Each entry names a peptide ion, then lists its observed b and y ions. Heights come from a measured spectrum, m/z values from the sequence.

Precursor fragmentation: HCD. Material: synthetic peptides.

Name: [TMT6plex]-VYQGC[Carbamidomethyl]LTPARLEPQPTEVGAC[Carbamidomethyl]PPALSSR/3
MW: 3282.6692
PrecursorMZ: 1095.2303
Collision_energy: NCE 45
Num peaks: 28
175.12 51 y1
262.15 11 y2
267.16 6 y5(2+)
329.24 100 b1
349.18 9 y3
462.27 12 y4
492.30 46 b2
533.30 3 y5
620.36 33 b3
630.36 15 y6
677.38 28 b4
688.37 4 b10(2+)
727.41 63 y7
809.43 43 b12(2+)
837.41 49 b5
857.96 4 b13(2+)
887.44 13 y8
921.99 11 b14(2+)
950.50 24 b6
958.48 8 y9
970.52 5 b15(2+)
1015.50 26 y10
1051.54 36 b7
1085.56 8 b17(2+)
1114.57 25 y11
1243.61 8 y12
1344.66 7 y13
1441.71 19 y14

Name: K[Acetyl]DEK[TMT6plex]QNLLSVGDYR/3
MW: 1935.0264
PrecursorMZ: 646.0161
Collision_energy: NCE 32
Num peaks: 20
175.12 13 y1
286.14 18 b2
338.18 100 y2
386.72 17 b4(2+)
415.18 12 b3
450.75 17 b5(2+)
507.77 25 b6(2+)
510.23 23 y4
564.32 37 b7(2+)
609.30 16 y5
696.33 90 y6
761.43 11 y11(2+)
772.44 10 b4
809.42 79 y7
825.95 8 y12(2+)
883.47 8 y13(2+)
900.50 4 b5
922.50 17 y8
1014.54 3 b6
1036.54 12 y9

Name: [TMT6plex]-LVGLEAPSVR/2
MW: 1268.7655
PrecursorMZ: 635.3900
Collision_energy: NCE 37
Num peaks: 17
175.12 90 y1
274.19 9 y2
343.25 91 b1
361.22 2 y3
442.32 39 b2
458.27 27 y4
464.27 3 y9(2+)
499.34 38 b3
529.31 98 y5
612.43 42 b4
658.35 14 y6
741.47 100 b5
771.44 9 y7
812.51 72 b6
828.46 65 y8
927.53 79 y9
996.59 16 b8

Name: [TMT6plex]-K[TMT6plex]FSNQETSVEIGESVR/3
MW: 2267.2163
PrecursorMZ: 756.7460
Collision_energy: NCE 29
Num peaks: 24
175.12 24 y1
294.22 7 b1(2+)
361.22 25 y3
367.75 9 b2(2+)
411.27 8 b3(2+)
468.29 23 b4(2+)
532.32 30 b5(2+)
547.28 28 y5
596.84 86 b6(2+)
647.36 66 b7(2+)
660.37 40 y6
690.88 37 b8(2+)
740.41 44 b9(2+)
789.41 35 y7
804.94 100 b10(2+)
861.48 31 b11(2+)
888.48 18 y8
889.99 22 b12(2+)
954.51 39 b13(2+)
975.51 27 y9
1047.56 7 b15(2+)
1076.56 38 y10
1205.60 7 y11
1333.66 5 y12

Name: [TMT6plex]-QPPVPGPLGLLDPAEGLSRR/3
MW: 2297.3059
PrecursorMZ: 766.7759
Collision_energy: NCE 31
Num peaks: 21
175.12 3 y1
294.68 4 y5(2+)
358.23 23 b1
443.25 100 y8(2+)
455.28 1 b2
500.76 1 y9(2+)
588.36 2 y5
651.40 17 b4
717.40 1 y6
747.43 1 y14(2+)
805.48 4 b6
824.46 8 y16(2+)
885.49 14 y8
922.52 3 y18(2+)
971.05 34 y19(2+)
1000.52 2 y9
1015.61 1 b8
1062.60 1 b19(2+)
1072.64 5 b9
1185.72 1 b10
1413.83 16 b12

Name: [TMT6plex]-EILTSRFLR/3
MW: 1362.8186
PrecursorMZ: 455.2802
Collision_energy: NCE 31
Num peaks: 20
175.12 55 y1
218.14 1 y3(2+)
288.20 7 y2
296.19 2 y4(2+)
339.71 9 y5(2+)
359.21 34 b1
390.23 3 y6(2+)
435.27 35 y3
446.77 7 y7(2+)
465.28 33 b6(2+)
472.30 100 b2
503.31 35 y8(2+)
538.82 24 b7(2+)
585.38 52 b3
595.36 39 b8(2+)
678.40 1 y5
686.43 12 b4
773.46 3 b5
779.45 2 y6
892.54 1 y7

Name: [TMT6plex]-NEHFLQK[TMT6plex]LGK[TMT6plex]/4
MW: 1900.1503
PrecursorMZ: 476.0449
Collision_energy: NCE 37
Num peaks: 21
305.66 76 b3(2+)
344.21 15 b1
376.28 8 y1
379.20 29 b4(2+)
433.30 36 y2
435.74 6 b5(2+)
452.32 36 y4(2+)
452.60 8 b7(3+)
473.26 100 b2
490.29 1 b8(3+)
499.77 5 b6(2+)
516.35 73 y5(2+)
546.38 26 y3
572.89 85 y6(2+)
610.31 77 b3
646.43 38 y7(2+)
678.40 2 b7(2+)
757.38 9 b4
870.47 4 b5
903.64 2 y4
998.53 1 b6

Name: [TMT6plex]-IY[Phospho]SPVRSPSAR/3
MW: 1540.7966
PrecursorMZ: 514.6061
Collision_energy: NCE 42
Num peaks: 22
175.12 77 y1
215.62 7 y4(2+)
246.16 8 y2
259.14 1 y5(2+)
333.19 10 y3
337.19 14 y6(2+)
343.25 35 b1
386.72 5 y7(2+)
430.24 56 y4
435.25 26 y8(2+)
478.77 18 y9(2+)
513.27 26 b6(2+)
517.27 59 y5
556.79 10 b7(2+)
586.28 24 b2
600.28 17 y10(2+)
605.32 1 b8(2+)
648.83 13 b9(2+)
673.32 100 b3
684.35 16 b10(2+)
869.44 11 b5
1199.56 3 y10

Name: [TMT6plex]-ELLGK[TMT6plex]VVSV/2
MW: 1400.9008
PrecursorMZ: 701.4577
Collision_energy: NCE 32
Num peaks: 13
205.12 2 y2
359.21 30 b1
472.30 22 b2
500.33 25 b5(2+)
549.87 58 b6(2+)
585.38 25 b3
599.40 100 b7(2+)
642.40 4 b4
642.92 37 b8(2+)
760.51 3 y5
817.53 18 y6
930.62 10 y7
1043.70 13 y8

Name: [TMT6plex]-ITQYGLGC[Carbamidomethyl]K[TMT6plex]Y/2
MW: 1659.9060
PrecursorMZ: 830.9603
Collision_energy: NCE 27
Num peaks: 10
343.25 40 b1
572.36 20 b3
735.42 40 b4
740.42 40 b9(2+)
756.39 40 y4
905.53 20 b6
926.50 60 y6
1089.56 40 y7
1217.62 20 y8
1318.67 100 y9

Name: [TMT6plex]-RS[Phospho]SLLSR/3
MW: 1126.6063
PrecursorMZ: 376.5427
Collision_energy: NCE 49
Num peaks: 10
175.12 100 y1
188.12 1 y3(2+)
193.64 50 b1(2+)
262.15 55 y2
277.14 7 b2(2+)
320.65 1 b3(2+)
375.24 48 y3
386.27 4 b1
488.32 12 y4
575.35 7 y5